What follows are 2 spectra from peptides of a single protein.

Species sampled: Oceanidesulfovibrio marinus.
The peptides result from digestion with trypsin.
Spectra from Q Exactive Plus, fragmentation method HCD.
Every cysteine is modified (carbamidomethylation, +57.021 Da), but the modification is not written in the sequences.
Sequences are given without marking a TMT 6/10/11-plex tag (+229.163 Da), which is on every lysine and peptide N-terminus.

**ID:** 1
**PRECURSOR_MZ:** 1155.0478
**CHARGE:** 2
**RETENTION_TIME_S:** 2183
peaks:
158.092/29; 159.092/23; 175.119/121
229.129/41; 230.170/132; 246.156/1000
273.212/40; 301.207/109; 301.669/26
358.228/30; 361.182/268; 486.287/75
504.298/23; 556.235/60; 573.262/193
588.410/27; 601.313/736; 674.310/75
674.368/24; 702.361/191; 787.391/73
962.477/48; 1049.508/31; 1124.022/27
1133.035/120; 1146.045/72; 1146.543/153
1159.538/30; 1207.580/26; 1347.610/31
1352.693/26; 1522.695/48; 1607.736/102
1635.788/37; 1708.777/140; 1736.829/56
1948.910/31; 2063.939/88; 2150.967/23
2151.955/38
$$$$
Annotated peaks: {"246.156": "y2", "601.313": "b4", "361.182": "y3", "573.262": "y5", "702.361": "b5", "1146.543": "precursor-NH3 2+", "1708.777": "y15", "230.170": "cleaved tag", "175.119": "y1", "301.207": "b1", "1607.736": "y14", "2063.939": "b17", "486.287": "b3", "674.310": "y6", "787.391": "y7", "1146.045": "precursor-H2O 2+", "556.235": "y5-NH3", "1736.829": "b14", "962.477": "b7", "1522.695": "b12", "229.129": "y2-NH3", "273.212": "a1", "1635.788": "b13", "1948.910": "b16", "1049.508": "b8", "1347.610": "y12", "358.228": "b2", "1159.538": "y10", "158.092": "y1-NH3", "1207.580": "b10", "674.368": "a5", "159.092": "Imm-W"}
Sequences that fit:
* AGQDTPYSTGWELTPDDAR [99%]

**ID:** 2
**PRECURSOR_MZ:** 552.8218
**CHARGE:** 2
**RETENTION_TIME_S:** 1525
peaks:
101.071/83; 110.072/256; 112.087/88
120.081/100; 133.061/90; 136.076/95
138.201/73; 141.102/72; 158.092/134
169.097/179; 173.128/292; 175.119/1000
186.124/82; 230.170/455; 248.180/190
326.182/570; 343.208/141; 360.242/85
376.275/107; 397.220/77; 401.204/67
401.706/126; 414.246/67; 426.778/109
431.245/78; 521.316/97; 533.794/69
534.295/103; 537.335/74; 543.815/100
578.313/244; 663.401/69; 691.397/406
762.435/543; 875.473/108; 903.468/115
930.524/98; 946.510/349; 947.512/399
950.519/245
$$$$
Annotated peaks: {"175.119": "y1", "326.182": "y3-NH3", "762.435": "b6", "230.170": "cleaved tag", "691.397": "b5", "578.313": "b4", "169.097": "AP internal", "343.208": "y3", "158.092": "y1-NH3", "120.081": "Imm-F", "543.815": "precursor-H2O 2+", "930.524": "b8", "112.087": "Imm-R-NH3", "431.245": "b3", "397.220": "y4-NH3", "141.102": "AP-CO internal", "663.401": "a5", "414.246": "y4"}
Sequences that fit:
* GGSFLAPAR [99%]

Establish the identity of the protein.
Formylglycine-generating enzyme family protein (DQK91_00645, A0A6P1ZPN7).

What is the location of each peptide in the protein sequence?
AGQDTPYSTGWELTPDDAR (183-201), GGSFLAPAR (267-275).

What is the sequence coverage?
28 of its 310 residues (9%).